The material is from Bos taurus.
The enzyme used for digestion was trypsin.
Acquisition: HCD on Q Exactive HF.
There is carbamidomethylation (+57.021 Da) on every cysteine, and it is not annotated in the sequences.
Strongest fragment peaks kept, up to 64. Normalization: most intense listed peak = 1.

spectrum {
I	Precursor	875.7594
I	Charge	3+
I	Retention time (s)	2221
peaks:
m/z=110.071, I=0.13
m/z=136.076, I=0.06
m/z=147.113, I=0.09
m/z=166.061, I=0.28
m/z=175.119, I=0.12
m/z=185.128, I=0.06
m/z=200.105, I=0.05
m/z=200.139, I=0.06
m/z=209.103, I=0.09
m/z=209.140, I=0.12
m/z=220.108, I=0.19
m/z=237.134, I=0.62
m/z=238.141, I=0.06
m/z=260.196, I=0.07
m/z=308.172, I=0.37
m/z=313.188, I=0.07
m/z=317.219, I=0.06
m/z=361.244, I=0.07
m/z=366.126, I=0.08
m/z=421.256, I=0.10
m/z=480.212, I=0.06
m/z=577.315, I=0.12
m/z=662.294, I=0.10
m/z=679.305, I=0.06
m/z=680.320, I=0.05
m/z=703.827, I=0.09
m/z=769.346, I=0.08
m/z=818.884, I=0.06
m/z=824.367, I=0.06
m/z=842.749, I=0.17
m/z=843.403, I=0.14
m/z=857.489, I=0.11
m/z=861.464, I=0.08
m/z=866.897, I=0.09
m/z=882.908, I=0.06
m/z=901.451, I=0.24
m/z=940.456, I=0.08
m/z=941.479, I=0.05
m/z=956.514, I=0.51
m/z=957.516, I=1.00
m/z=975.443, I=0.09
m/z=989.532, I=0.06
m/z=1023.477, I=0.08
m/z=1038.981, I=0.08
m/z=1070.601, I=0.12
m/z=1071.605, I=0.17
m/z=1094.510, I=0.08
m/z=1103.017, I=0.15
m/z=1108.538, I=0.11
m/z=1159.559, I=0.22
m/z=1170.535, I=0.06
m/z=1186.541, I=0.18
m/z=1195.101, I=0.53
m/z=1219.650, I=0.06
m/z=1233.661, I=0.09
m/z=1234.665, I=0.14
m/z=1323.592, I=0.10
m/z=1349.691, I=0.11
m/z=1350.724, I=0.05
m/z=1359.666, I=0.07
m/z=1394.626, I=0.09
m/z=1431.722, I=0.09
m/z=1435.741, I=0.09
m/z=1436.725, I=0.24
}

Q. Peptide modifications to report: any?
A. No, nothing to report.

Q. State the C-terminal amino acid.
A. K, lysine.

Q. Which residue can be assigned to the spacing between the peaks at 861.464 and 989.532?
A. A gap of 128.068 fits glutamine (Q), residue mass 128.059.

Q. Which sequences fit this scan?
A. {"VHAIQCDVRDPDMVQNAVSETIK": "99%"}

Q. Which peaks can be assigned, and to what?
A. imm(H) 110.071, y1 147.113, internal AI 185.128, internal HA 209.103, a2 209.140, b2 237.134, y2 260.196, b3 308.172, internal AIQ 313.188, y3 361.244, b4 421.256, y5 577.315, b12^2 703.827, b13^2 769.346, b14^2 818.884, b7 824.367, y15-NH3^2 843.403, y8 861.464, b15^2 882.908, y16^2 901.451, b17^2 975.443, y9 989.532, y18^2 1038.981, y10-H2O 1070.601, y19-NH3^2 1094.510, y19^2 1103.017, y20^2 1159.559, y21-NH3^2 1186.541, y11 1219.650, y13 1431.722

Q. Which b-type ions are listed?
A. b2, b3, b4, b7, b12, b13, b14, b15 and b17.

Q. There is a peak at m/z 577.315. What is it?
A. m/z 577.315 is due to y5, that is, the last 5 residues (SETIK), charge 1+.

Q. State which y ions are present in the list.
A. y1, y2, y3, y5, y8, y9, y11, y13, y16, y18, y19 and y20.